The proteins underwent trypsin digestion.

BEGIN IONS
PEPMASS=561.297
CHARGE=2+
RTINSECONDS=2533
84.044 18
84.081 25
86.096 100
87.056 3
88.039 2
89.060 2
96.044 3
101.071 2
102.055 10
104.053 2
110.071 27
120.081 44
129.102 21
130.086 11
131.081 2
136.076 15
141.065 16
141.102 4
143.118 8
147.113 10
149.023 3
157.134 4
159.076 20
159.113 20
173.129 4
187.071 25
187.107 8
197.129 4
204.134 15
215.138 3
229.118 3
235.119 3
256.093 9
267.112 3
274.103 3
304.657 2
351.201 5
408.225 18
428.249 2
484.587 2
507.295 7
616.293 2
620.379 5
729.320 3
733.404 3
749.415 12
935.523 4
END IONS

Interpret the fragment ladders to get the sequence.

Taking the precursor at m/z 561.297 with its charge of 2+, we get a neutral mass of 1120.579 Da.

With water plus a proton (19.018) as the starting point, the y ladder from the C-terminus reads:
y1 147.113: +128.095 = K
y2 204.134: +57.021 = G
y3 351.201: +147.067 = F
y4 408.225: +57.024 = G
y5 507.295: +99.070 = V
y6 620.379: +113.084 = L/I
y7 749.415: +129.036 = E
y9 935.523: +186.108 = a gap that fits S + V (order open)
Step from the final y ion to the whole peptide (MH+): 186.06 = a gap that fits W, or A + D, or E + G (order open)

b series, N-terminal residue first, counted from a proton (1.007):
b(n) 187.071: +186.064 = a gap that fits W, or A + D, or E + G (order open)
b(n) 274.103: +87.032 = S

From b 274.103, y 749.415 and the neutral mass: 99.08 = V

Partial sequence: <gap 186.064>SVELVGFGK. Mass does not tell L from I, so L stands for either.

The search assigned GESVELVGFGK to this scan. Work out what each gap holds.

186.064: GE, 186.064 by calculation
The whole peptide comes to 1120.576 Da, against 1120.579 measured.

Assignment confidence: confident
Identified fragments: 86.10: L/I immonium, 120.08: F immonium, 187.07: b2, 84.08: K-NH3 immonium, 129.10: y1-H2O, 159.08: a2, 84.04: E-H2O immonium, 408.23: y4, 204.13: y2, 749.42: y7, 130.09: y1-NH3, 102.06: E immonium, 147.11: y1, 256.09: b3-H2O, 187.11: y2-NH3, 507.30: y5, 620.38: y6, 351.20: y3, 935.52: y9, 229.12: internal VE, 274.10: b3